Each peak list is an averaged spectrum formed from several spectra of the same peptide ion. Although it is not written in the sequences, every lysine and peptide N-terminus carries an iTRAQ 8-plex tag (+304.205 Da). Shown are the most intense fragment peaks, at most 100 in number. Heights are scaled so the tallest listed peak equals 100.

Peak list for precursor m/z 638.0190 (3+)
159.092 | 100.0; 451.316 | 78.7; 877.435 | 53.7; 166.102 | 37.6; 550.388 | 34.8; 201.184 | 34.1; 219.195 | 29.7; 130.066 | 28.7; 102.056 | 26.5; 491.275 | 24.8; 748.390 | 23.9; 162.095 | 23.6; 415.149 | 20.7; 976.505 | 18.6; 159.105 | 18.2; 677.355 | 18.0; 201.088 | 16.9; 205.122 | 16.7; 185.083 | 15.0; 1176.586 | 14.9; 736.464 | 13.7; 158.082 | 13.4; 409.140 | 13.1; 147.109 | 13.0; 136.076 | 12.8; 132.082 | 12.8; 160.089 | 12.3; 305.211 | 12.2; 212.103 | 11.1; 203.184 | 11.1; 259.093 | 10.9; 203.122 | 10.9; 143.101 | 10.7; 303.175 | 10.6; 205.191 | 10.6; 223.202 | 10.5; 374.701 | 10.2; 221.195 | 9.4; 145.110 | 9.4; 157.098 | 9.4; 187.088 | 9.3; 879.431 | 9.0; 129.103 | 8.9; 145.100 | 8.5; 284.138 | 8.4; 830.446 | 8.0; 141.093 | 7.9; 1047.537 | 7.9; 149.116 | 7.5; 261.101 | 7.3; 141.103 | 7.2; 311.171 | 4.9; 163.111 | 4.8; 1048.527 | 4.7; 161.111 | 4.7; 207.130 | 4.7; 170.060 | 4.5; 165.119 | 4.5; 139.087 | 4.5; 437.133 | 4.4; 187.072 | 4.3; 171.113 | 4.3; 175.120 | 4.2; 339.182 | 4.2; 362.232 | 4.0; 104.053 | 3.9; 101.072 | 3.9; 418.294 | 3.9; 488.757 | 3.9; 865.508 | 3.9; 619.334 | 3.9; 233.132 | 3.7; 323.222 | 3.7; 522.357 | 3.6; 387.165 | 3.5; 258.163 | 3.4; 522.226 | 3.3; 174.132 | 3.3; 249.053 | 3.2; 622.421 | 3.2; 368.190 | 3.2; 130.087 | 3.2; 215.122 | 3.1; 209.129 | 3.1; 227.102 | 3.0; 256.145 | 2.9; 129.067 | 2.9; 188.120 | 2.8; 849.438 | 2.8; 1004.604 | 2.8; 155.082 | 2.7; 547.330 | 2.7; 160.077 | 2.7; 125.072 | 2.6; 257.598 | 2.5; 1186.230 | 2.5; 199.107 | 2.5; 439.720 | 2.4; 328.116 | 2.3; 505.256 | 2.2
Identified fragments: {"y1 +K": 451.32, "y2 +V": 550.39, "y3 +W": 736.46, "y4 +E": 865.51, "b1 +G": 362.23, "b2 +E": 491.28, "b3 +W": 677.36, "b4 +A": 748.39, "b5 +E": 877.44, "b6 +V": 976.51, "b7 +A": 1047.54, "b8 +E": 1176.59, "a5": 849.44, "int EWA": 387.17, "Imm-E": 102.06, "Imm-W": 159.09, "tag ion": 305.21, "b7 isotope": 1048.53}
Top candidate: GEWAEVAEWVK
Confidence: 99%
Monoisotopic mass: 1911.0352 Da
Share of listed intensity explained: 40%
Bonds covered: 10 of 10
Protein match: tRNA 2-selenouridine synthase (selU, P33667)
Position in protein: 352-362
Order not shown by the fragments: none

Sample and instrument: Species sampled: Escherichia coli. Fragmentation used: HCD.